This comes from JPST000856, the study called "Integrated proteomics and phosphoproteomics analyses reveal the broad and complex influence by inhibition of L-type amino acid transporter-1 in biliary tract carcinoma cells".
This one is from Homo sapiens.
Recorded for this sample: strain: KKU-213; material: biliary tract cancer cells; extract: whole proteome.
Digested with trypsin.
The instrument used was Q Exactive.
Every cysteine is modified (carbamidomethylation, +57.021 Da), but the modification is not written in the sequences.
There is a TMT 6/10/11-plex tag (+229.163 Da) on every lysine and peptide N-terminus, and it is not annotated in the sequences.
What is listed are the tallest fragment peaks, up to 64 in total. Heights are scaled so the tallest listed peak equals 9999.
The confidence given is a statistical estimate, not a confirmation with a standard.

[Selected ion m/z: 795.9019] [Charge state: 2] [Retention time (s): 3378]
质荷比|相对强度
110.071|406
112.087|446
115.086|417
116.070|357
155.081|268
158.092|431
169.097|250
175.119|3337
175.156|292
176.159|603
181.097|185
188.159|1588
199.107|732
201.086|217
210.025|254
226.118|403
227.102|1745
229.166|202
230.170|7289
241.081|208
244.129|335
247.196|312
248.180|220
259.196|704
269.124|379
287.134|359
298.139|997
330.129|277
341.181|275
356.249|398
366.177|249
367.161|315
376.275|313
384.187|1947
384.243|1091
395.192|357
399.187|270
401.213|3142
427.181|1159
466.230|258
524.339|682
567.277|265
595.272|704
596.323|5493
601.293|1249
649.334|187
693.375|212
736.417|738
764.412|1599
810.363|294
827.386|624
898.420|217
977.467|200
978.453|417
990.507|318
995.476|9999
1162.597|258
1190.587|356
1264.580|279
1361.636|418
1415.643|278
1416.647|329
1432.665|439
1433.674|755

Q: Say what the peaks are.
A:
112.087: R-NH3 immonium
155.081: internal GP
158.092: y1-NH3+
169.097: internal PA
175.119: y1+
199.107: internal PE-CO
201.086: internal EA
227.102: internal PE
230.170: whole tag
287.134: y2-NH3+
298.139: internal APE
330.129: internal EAE
356.249: a2+
367.161: internal GPDP
384.187: y3-NH3+
384.243: b2+
395.192: internal PAPE
401.213: y3+
427.181: internal PEAE
466.230: internal PAPEA
595.272: y11-H2O++
596.323: b4+
601.293: y5+
693.375: b5+
736.417: a6+
764.412: b6+
810.363: y7-NH3+
827.386: y7+
898.420: y8+
977.467: y9-H2O+
978.453: y9-NH3+
990.507: b8+
995.476: y9+
1162.597: a10+
1190.587: b10+
1264.580: y12+

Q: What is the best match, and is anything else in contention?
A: PGPDPAPEAEPER
Estimated confidence: confident, 99%

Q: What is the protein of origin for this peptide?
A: Protein FAM83H (FAM83H, Q6ZRV2), residues 556 to 568.